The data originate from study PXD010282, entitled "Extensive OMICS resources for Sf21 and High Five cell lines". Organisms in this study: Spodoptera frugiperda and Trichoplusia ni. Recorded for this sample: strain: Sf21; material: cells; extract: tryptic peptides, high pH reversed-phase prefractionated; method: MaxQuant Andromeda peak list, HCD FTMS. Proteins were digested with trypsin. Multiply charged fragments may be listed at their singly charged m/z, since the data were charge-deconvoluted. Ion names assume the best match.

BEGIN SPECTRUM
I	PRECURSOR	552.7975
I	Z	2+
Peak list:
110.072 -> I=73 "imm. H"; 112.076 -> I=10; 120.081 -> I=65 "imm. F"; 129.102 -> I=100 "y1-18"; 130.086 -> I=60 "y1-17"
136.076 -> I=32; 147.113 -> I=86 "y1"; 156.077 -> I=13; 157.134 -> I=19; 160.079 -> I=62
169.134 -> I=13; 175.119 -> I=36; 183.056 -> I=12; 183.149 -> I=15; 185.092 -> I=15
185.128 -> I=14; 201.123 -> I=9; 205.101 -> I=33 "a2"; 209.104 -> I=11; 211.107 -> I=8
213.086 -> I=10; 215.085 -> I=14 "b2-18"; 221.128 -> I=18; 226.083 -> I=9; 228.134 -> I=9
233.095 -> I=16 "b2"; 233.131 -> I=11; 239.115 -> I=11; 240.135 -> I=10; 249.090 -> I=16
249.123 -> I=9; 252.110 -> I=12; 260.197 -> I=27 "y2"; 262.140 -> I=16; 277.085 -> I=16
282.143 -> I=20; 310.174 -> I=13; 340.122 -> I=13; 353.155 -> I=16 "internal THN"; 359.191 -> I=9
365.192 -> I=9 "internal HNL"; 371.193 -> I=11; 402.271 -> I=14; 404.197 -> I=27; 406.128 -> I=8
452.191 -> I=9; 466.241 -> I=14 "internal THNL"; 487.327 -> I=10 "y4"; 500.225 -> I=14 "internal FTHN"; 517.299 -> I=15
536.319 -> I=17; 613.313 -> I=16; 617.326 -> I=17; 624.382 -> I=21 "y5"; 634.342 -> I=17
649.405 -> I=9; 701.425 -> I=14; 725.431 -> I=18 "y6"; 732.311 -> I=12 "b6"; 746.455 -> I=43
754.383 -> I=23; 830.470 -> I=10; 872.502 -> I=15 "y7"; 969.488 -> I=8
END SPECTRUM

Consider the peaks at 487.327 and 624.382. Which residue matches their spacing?
Subtraction gives 137.055, which matches the residue mass of histidine (H) (137.059).

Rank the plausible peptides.
MTFTHNLIK, 99%

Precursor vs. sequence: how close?
That is an error of +0.6 ppm, since the calculated m/z is 552.7972.

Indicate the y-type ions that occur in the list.
y1, y2, y4, y5, y6 and y7.

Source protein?
WD repeat and HMG-box DNA-binding protein 1 (LOC118272137, A0A9R0DWD0, Spodoptera frugiperda), residues 222 to 230.